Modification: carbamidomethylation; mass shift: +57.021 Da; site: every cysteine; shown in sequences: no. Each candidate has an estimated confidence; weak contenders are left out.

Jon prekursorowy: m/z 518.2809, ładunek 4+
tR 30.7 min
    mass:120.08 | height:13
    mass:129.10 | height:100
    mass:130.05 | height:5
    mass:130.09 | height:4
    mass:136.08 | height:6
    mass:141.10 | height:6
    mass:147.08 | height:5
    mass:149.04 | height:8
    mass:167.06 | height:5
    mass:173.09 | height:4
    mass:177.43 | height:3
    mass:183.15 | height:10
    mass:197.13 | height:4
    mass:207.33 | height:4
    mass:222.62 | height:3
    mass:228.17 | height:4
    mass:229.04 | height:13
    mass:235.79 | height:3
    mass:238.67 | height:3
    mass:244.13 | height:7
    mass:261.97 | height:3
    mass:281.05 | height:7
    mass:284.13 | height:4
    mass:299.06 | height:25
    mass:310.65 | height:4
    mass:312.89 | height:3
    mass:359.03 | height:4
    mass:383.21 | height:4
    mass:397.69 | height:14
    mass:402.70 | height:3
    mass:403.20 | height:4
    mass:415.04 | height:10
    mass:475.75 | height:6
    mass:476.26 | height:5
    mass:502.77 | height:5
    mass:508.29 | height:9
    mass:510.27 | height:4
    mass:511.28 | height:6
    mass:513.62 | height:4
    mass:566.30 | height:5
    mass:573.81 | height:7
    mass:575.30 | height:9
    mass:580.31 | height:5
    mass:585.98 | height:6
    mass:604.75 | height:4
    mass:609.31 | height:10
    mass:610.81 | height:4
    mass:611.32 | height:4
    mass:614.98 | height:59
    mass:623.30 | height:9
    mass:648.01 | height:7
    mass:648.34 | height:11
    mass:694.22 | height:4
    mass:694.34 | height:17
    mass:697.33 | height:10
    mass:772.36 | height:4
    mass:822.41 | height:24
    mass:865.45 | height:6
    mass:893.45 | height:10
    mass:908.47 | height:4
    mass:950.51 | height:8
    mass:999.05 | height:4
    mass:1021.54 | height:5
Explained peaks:
mz,ion
508.29,y4
623.30,y5 +D
694.34,y6 +A
822.41,y7 +Q
950.51,y8 +K
475.75,y8++
573.81,y10++ +PV
614.98,y16+++
648.01,y17+++ +V
228.17,b2 +KV
1021.54,b9
511.28,b9++
402.70,y7-H2O++
403.20,y7-NH3++
502.77,b9-NH3++
697.33,int(PERGQE)
120.08,F immonium
Suggested sequence: KVPERGQEPVKQADFVRS - confident
PTMs: none
Calculated mass: 2069.1018 Da
Intensity explained: 35%
Observed mass: 2069.094 Da

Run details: Organism(s): Homo sapiens. Digestion enzyme: Lys-N. For these measurements the instrument was Orbitrap Eclipse and fragmentation was done by HCD.